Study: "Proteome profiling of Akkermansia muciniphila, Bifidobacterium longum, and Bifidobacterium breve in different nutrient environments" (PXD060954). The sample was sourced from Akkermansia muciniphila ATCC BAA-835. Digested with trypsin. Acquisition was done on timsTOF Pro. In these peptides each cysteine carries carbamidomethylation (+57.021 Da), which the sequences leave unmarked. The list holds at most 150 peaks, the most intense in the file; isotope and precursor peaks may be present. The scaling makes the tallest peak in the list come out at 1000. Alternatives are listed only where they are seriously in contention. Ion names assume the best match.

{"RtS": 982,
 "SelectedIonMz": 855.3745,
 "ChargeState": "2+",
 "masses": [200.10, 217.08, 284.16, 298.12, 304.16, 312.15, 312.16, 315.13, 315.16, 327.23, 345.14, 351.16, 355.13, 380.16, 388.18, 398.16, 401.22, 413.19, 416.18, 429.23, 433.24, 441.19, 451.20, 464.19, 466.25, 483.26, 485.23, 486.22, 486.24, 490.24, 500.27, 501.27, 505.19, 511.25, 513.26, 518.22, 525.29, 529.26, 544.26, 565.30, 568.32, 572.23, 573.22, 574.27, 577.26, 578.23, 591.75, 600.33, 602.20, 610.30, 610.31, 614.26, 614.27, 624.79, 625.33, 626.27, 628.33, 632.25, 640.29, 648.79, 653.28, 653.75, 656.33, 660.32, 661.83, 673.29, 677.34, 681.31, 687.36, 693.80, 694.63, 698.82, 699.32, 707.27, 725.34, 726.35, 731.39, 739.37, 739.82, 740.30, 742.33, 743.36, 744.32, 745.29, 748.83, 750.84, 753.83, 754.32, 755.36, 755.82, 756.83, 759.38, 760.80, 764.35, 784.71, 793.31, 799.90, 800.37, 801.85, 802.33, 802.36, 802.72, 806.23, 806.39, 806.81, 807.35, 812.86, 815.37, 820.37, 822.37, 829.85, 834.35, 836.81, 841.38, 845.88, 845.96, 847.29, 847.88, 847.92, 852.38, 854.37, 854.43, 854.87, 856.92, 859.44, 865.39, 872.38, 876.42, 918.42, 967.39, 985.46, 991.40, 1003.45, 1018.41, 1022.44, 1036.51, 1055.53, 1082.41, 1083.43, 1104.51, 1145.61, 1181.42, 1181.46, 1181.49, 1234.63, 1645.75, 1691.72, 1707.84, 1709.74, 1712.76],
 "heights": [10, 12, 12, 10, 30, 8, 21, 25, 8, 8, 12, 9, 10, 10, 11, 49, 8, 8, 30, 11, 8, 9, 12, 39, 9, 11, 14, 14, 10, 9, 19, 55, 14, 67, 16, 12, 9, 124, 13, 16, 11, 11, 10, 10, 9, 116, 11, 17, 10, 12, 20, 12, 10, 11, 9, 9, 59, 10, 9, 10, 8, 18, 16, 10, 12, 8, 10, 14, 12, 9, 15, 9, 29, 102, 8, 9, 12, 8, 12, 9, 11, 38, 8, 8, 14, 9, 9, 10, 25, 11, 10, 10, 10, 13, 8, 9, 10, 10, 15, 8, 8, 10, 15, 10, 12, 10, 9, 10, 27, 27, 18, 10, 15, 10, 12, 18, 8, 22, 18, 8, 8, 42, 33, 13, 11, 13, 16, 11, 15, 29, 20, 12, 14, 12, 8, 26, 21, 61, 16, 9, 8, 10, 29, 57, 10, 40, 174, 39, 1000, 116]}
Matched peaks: 200.10 is b2+, 304.16 is y2+, 315.13 is b3+, 345.14 is internal QDT, 388.18 is a4+, 398.16 is b4-H2O+, 416.18 is b4+, 429.23 is internal DTIV, 464.19 is y3+, 501.27 is a5+, 505.19 is internal DM[+15.9949]LE, 511.25 is b5-H2O+, 529.26 is b5+, 578.23 is y4+, 600.33 is a6+, 610.31 is b6-H2O+, 628.33 is b6+, 707.27 is y5+, 725.34 is b7-H2O+, 743.36 is b7+, 755.82 is y12++, 820.37 is y6+, 872.38 is b8-H2O+, 967.39 is y7+, 985.46 is b9-H2O+, 1082.41 is y8+, 1181.49 is y9+, 1709.74 is parent+
Best match: AQDTIVDM[+15.9949]LENCER
Certainty: high, 99%
Close rivals: nothing close
Molecular formula: C67H112N20O28S2; Theoretical neutral mass: 1708.7396 Da; Mass error: -3.0 ppm; Bonds covered: 11 of 13; Protein match: Uncharacterized protein (Amuc_1213, B2URF3); Protein's organism: Akkermansia muciniphila; Observed mass: 1708.734 Da; Peptide ends: one end was not made by the enzyme; Stretches of unproven order: A1-Q2, E13-R14